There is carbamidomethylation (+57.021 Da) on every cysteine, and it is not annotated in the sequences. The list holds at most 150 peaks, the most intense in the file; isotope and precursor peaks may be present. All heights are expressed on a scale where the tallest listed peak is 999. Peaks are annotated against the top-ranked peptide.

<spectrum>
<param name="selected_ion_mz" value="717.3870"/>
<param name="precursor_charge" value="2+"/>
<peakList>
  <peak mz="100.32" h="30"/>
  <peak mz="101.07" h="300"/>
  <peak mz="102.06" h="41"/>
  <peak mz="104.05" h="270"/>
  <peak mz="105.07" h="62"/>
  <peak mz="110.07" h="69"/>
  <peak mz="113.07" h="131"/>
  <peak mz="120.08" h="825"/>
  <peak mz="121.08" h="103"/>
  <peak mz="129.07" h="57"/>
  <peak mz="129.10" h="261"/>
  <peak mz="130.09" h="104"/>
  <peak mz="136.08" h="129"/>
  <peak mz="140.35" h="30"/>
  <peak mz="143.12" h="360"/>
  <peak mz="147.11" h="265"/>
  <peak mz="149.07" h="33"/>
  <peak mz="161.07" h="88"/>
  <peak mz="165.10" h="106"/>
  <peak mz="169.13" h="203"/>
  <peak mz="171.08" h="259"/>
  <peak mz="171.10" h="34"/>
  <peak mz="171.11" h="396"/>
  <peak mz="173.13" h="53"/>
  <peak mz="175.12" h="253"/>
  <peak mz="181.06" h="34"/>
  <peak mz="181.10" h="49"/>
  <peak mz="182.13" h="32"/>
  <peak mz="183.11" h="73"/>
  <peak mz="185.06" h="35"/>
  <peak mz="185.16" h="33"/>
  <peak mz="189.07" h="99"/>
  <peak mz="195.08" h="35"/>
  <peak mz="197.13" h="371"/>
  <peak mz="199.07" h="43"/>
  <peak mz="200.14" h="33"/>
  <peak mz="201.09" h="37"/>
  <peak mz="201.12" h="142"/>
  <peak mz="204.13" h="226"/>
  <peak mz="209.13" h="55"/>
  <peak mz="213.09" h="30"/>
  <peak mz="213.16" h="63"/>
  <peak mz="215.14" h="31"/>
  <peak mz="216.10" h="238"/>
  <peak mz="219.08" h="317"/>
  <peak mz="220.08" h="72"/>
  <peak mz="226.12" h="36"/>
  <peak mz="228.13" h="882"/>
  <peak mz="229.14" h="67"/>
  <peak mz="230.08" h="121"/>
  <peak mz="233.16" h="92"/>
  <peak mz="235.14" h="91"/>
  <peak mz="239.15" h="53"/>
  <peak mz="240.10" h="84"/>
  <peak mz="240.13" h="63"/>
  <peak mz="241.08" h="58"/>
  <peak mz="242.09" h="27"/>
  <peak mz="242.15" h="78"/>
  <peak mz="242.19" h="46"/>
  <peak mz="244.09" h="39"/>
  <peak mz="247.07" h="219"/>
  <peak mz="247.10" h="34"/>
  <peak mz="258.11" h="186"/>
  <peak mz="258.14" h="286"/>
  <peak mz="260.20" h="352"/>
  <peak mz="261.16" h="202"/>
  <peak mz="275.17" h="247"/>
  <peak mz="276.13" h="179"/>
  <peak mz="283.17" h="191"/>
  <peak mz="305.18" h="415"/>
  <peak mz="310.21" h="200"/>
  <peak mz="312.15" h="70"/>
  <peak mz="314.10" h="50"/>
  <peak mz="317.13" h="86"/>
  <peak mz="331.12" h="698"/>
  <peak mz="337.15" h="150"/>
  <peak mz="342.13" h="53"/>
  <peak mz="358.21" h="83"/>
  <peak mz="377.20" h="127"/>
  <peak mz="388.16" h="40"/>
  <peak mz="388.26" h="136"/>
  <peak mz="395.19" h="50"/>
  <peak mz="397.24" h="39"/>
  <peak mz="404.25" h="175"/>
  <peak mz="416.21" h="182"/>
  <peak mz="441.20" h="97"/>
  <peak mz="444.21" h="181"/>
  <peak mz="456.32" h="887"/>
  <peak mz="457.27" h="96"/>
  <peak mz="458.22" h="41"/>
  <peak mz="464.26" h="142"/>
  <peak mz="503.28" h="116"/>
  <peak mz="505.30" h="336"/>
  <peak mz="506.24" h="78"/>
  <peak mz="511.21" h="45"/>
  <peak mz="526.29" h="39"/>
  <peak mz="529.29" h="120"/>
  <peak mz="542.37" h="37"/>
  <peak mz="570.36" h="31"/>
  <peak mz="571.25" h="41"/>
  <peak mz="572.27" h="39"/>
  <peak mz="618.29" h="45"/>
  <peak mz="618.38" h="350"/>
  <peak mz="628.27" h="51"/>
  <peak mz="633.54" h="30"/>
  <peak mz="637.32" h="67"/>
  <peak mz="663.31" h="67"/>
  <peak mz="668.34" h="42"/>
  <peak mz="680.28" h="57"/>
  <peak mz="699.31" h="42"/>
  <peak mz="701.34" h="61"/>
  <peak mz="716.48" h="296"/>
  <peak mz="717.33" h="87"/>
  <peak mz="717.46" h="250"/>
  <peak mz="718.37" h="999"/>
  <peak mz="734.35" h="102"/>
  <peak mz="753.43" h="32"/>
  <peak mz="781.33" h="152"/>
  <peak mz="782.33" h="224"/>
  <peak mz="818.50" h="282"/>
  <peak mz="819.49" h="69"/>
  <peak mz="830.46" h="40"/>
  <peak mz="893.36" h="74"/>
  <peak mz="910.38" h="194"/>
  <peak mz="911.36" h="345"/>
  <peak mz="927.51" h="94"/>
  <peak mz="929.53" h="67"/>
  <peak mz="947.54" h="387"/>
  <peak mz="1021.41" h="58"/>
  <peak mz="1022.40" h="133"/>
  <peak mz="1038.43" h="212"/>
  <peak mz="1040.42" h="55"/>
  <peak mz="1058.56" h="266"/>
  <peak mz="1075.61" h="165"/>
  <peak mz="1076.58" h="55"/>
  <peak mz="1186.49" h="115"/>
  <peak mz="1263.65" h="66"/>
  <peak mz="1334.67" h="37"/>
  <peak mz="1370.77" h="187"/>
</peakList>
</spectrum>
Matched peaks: 101.07 = imm(Q) | 102.06 = imm(E) | 104.05 = imm(M) | 129.10 = y1-H2O+ | 130.09 = y1-NH3+ | 143.12 = a2+ | 147.11 = y1+ | 171.11 = b2+ | 200.14 = a3+ | 204.13 = y2+ | 228.13 = b3+ | 229.14 = b3+ isotope | 240.13 = int VTG-H2O | 258.14 = int VTG | 305.18 = y3+ | 317.13 = int GMQ | 388.16 = int AGMQ | 404.25 = y4+ | 458.22 = int QETV | 505.30 = y5+ | 529.29 = y10-H2O++ | 618.38 = y6+ | 699.31 = b7-H2O+ | 818.50 = y8+ | 929.53 = y9-H2O+ | 947.54 = y9+ | 1058.56 = y10-NH3+ | 1075.61 = y10+ | 1263.65 = y12+
Hits:
* VAGMQETVLTVTGK: very high, 99%
Modifications: none; Explained intensity: 31%; Precursor neutral mass: 1432.759 Da

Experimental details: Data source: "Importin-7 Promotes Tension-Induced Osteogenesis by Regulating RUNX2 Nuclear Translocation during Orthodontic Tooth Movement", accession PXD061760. The sample was sourced from Rattus norvegicus. Conditions of this sample: material: bone marrow mesenchymal stem cells (lysate); pull-down: anti-IPO7 antibody; extract: immunoprecipitate. Cleavage enzyme: trypsin. Acquisition instrument: Q Exactive. Peaks come from MaxQuant's processed lists, in which most multiply charged fragments are given as 1+.